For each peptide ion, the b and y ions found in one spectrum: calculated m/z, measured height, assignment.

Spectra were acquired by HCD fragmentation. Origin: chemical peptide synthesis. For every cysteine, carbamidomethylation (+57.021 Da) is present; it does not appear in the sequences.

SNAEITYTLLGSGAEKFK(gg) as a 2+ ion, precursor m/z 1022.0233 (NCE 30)
202.082 24 b2
261.156 21 y1
273.119 39 b3
402.162 65 b4
408.224 22 y2
515.246 20 b5
536.319 32 y3
616.294 14 b6
665.362 14 y4
736.399 7 y5
779.357 6 b7
793.420 26 y6
821.446 2 y14²⁺
880.452 32 y7
921.486 2 y16²⁺
937.474 100 y8
993.489 9 b9
1050.558 56 y9
1106.573 5 b10
1163.642 29 y10
1250.626 2 b12
1264.690 31 y11
1427.753 22 y12
1528.801 29 y13
1641.885 8 y14

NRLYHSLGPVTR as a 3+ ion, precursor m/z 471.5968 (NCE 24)
175.119 4 y1
236.648 8 y4²⁺
265.158 3 y5²⁺
271.151 1 b2
276.167 2 y2
342.682 61 b5²⁺
365.216 3 y7²⁺
375.235 2 y3
384.235 3 b3
386.198 77 b6²⁺
442.741 21 b7²⁺
471.251 66 b8²⁺
529.309 100 y5
547.299 32 b4
569.312 4 b10²⁺
571.819 1 y10²⁺
619.836 2 b11²⁺
642.393 37 y6
684.358 16 b5
729.425 46 y7
771.390 5 b6
941.495 3 b8

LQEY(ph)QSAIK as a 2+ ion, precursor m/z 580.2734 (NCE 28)
147.113 15 y1
242.150 34 b2
260.197 9 y2
331.234 4 y3
371.193 4 b3
418.266 8 y4
523.731 20 y8²⁺
546.325 6 y5
614.222 1 b4
742.281 1 b5
789.354 24 y6
829.313 1 b6
918.397 100 y7
1013.434 1 b8
1046.455 2 y8

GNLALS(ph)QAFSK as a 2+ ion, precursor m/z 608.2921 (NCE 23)
147.113 27 y1
172.072 35 b2
234.145 27 y2
285.156 48 b3
356.193 32 b4
381.213 20 y3
430.699 4 y7²⁺
452.250 20 y4
466.218 7 y8²⁺
469.277 12 b5
522.760 34 y9²⁺
579.781 10 y10²⁺
580.309 100 y5
747.307 50 y6
835.371 4 b8
860.391 43 y7
931.428 65 y8
1044.513 12 y9

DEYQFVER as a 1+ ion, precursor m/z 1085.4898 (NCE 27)
175.119 47 y1
245.077 5 b2
304.162 4 y2
403.230 3 y3
408.140 9 b3
536.199 21 b4
550.298 5 y4
678.357 2 y5
683.267 27 b5
782.336 12 b6
841.420 58 y6
911.378 3 b7
970.463 100 y7

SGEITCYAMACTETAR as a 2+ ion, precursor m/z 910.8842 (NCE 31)
145.061 12 b2
175.119 5 y1
274.103 59 b3
347.204 10 y3
387.187 14 b4
488.235 12 b5
577.294 10 y5
737.325 36 y6
808.362 65 y7
811.329 3 b7
882.366 10 b8
939.402 81 y8
1010.439 100 y9
1084.444 4 b10
1173.503 72 y10
1333.533 69 y11
1434.581 70 y12
1547.665 4 y13

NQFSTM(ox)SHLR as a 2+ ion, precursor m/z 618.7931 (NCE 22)
175.119 14 y1
243.109 86 b2
288.203 7 y2
390.177 32 b3
425.262 5 y3
477.209 9 b4
497.742 32 y8²⁺
512.294 7 y4
561.772 19 y9²⁺
659.329 18 y5
760.377 25 y6
847.409 75 y7
994.477 100 y8
1062.467 5 b9

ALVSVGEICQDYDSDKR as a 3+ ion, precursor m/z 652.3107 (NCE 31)
175.119 21 y1
185.128 100 b2
284.197 18 b3
303.214 25 y2
371.229 10 b4
505.273 27 y4
593.743 36 y9²⁺
620.300 20 y5
650.285 27 y10²⁺
714.807 9 y11²⁺
743.317 86 y12²⁺
783.363 30 y6
792.852 27 y13²⁺
836.368 56 y14²⁺
885.902 29 y15²⁺
898.390 31 y7
1026.449 29 y8
1186.479 60 y9
1299.563 13 y10
1485.627 12 y12

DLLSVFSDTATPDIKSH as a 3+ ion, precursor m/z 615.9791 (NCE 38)
156.077 30 y1
229.118 100 b2
243.109 31 y2
342.202 15 b3
348.687 18 y6²⁺
371.204 35 y3
399.211 8 y7²⁺
429.234 6 b4
484.288 28 y4
542.767 2 y10²⁺
586.283 4 y11²⁺
599.315 10 y5
659.817 3 y12²⁺
696.367 73 y6
797.415 22 y7
868.452 11 y8
969.500 11 y9
1084.527 8 y10
1171.559 13 y11
1318.627 7 y12

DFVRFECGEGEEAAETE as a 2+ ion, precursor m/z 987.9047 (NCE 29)
148.060 38 y1
249.108 100 y2
263.103 12 b2
362.171 3 b3
378.151 9 y3
449.188 6 y4
518.272 20 b4
520.225 3 y5
570.743 5 b9²⁺
599.253 9 b10²⁺
649.268 2 y6
663.775 19 b11²⁺
665.341 7 b5
728.296 28 b12²⁺
763.814 14 b13²⁺
794.383 36 b6
799.333 5 b14²⁺
835.332 2 y8
914.378 3 b16²⁺
954.414 24 b7
1011.435 8 b8
1140.478 43 b9
1197.499 12 b10
1326.542 17 b11
1455.584 9 b12
1526.622 4 b13
1597.659 2 b14

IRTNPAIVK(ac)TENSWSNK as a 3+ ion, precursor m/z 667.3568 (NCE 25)
147.113 16 y1
291.672 10 b5²⁺
327.190 43 b6²⁺
348.188 9 y3
383.732 34 b7²⁺
433.266 11 b8²⁺
483.220 11 y8²⁺
485.283 10 b4
518.319 45 b9²⁺
534.267 13 y4
568.273 36 y9²⁺
617.807 39 y10²⁺
653.373 58 b6
735.342 36 y6
766.457 88 b7
864.385 35 y7
865.525 37 b8
965.432 100 y8
1035.631 12 b9
1135.538 57 y9
1234.606 44 y10

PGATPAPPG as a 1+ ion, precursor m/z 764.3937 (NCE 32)
173.092 10 y2
226.119 8 b3
270.145 100 y3
327.166 23 b4
424.219 10 b5
438.235 14 y5
495.256 28 b6
592.309 6 b7

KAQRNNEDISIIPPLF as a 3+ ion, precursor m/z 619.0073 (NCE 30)
166.086 38 y1
279.170 6 y2
376.223 18 y3
473.276 99 y4
478.731 9 b8²⁺
535.273 14 b9²⁺
578.789 46 b10²⁺
635.331 100 b11²⁺
691.873 92 b12²⁺
740.399 4 b13²⁺
788.926 4 b14²⁺
845.468 3 b15²⁺
956.454 2 b8
1069.538 1 b9
1156.571 2 b10
1269.655 4 b11
1382.739 7 b12